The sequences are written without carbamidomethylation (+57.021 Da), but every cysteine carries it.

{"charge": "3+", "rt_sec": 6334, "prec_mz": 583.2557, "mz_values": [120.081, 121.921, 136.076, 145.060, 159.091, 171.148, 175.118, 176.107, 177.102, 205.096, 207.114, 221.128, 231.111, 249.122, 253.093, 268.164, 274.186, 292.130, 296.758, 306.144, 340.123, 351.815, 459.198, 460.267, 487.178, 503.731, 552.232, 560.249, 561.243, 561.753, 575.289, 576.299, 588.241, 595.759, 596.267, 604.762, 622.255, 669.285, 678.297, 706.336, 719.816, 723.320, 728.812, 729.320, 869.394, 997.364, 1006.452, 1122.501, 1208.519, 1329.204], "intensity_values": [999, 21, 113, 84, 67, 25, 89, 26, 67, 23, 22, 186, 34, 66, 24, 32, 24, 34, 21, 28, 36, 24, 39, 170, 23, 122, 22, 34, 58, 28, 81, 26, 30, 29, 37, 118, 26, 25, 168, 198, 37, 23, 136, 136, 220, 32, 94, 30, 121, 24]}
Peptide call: SGFTFSDHYMDWVR
Confidence: 99%
Theoretical neutral mass: 1746.7460 Da; Error: -0.4 ppm; Protein match: Immunoglobulin heavy variable 3-72 (IGHV3-72, A0A0B4J1Y9); Residues: 44-57
Ion assignments: Imm-F (120.081), Imm-Y (136.076), b(2) (145.060), Imm-W (159.091), y(1) (175.118), int(GF-CO) (177.102), int(GF) (205.096), int(FT-CO) (221.128), int(FT-H2O) (231.111), int(FT) (249.122), int(DH) (253.093), y(2) (274.186), b(3) (292.130), int(GFT) (306.144), int(SDH) (340.123), y(3) (460.267), y(7)++ (503.731), y(8)-H2O++ (552.232), y(8)++ (561.243), y(4) (575.289), y(9)-H2O++ (595.759), y(9)++ (604.762), y(10)-H2O++ (669.285), y(10)++ (678.297), y(5) (706.336), y(11)-H2O++ (719.816), y(11)++ (728.812), y(11)++ M+1 (729.320), y(6) (869.394), y(7) (1006.452), y(9) (1208.519)

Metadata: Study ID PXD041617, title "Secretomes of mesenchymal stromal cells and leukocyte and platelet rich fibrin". The origin of the sample is Homo sapiens. Conditioned media (48 h supplement-free culture or L-PRF), 3 kDa ultrafiltration, BCA assay, 10 µg protein trypsin digested; 0.5 µg peptides on Ultimate 3000 nano-LC with Orbitrap Exploris 480, label-free quantitation. Recorded for this sample: material: L-PRF conditioned medium; extract: conditioned medium, 3 kDa ultrafiltration. Proteins were proteolysed with trypsin. The fragments were produced by HCD.